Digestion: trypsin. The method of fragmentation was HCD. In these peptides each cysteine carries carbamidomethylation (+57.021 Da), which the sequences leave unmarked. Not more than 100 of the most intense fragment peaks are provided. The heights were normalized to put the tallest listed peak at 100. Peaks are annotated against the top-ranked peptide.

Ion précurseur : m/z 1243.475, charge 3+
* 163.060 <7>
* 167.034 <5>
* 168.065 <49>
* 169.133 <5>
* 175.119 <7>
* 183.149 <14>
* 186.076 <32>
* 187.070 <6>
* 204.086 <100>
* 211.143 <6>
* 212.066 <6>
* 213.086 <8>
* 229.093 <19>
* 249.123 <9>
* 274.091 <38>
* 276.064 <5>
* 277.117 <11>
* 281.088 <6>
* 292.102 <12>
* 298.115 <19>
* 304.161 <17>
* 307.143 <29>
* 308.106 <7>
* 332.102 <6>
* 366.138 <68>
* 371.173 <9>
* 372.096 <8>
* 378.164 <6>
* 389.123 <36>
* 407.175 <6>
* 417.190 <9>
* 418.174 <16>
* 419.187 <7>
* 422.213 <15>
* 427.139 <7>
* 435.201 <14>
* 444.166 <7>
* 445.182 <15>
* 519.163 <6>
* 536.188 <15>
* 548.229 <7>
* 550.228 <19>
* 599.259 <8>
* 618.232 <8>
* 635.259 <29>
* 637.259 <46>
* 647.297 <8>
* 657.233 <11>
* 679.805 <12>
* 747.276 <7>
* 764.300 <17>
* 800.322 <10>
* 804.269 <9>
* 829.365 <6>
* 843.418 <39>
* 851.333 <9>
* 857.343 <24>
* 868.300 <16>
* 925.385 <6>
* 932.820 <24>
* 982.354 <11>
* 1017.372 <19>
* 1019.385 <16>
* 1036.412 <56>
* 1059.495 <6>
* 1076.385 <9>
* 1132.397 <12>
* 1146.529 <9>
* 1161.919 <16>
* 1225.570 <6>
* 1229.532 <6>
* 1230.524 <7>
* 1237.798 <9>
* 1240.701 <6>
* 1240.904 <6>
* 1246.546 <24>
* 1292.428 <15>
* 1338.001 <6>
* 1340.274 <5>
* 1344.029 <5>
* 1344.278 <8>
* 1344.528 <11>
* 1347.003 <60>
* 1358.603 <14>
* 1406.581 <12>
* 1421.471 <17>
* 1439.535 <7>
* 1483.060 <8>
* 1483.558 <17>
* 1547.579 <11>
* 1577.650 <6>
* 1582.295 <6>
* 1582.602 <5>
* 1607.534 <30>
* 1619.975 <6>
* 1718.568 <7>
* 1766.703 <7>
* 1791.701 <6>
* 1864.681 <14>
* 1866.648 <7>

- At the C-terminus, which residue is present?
  Lysine, written K.

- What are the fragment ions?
  307.143 y2+ +CK, 435.201 y3+ +Q, 550.228 y4+ +D, 637.259 y5+ +S, 800.322 y6+ +Y, 857.343 y7+ +G, 1017.372 y8+ +C, 1132.397 y9+ +D, 1292.428 y10+ +C, 1421.471 y11+ +E, 1607.534 y13+ +GE, 804.269 y13++, 868.300 y14++ +Q, 932.820 y15++ +E, 982.354 y16++ +V, 1076.385 y18++ +GM, 1161.919 y20++ +GN, 1347.003 y23++ +PIC, 1439.535 y25++ +GQ, 1483.060 y26++ +S, 1547.579 y27++ +E, 229.093 b2+ +NN, 389.123 b3+ +C, 536.188 b4+ +F, 635.259 b5+ +V, 764.300 b6+ +E, 851.333 b7+ +S, 1036.412 b9+ +GQ, 1246.546 b11+ +PI, 1406.581 b12+ +C, 1577.650 b14+ +GN, 417.190 y3-H2O+, 418.174 y3-NH3+, 1718.568 y14-NH3+, 1338.001 y23-H2O++, 212.066 b2-NH3+, 372.096 b3-NH3+, 519.163 b4-NH3+, 618.232 b5-NH3+, 747.276 b6-NH3+, 1019.385 b9-NH3+, 1229.532 b11-NH3+, 1237.798 parent-NH3+++, 183.149 internal PI-CO, 187.070 internal GE, 211.143 internal PI, 276.064 internal CD, 308.106 internal CF, 332.102 internal CGN, 371.173 internal PIC, 407.175 internal CFV, 445.182 internal ICGN, 599.259 internal PICGNG, 1230.524 b11-NH3+ isotope, 1483.558 y26++ isotope

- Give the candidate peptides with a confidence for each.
  NNCFVESGQPICGNGMVEQGEECDCGYSDQCK - very strong, 99%

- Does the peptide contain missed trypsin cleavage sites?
  No site was missed.

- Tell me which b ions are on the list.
  b2, b3, b4, b5, b6, b7, b9, b11, b12 and b14.

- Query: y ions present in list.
  y2, y3, y4, y5, y6, y7, y8, y9, y10, y11, y13, y14, y15, y16, y18, y20, y23, y25, y26 and y27.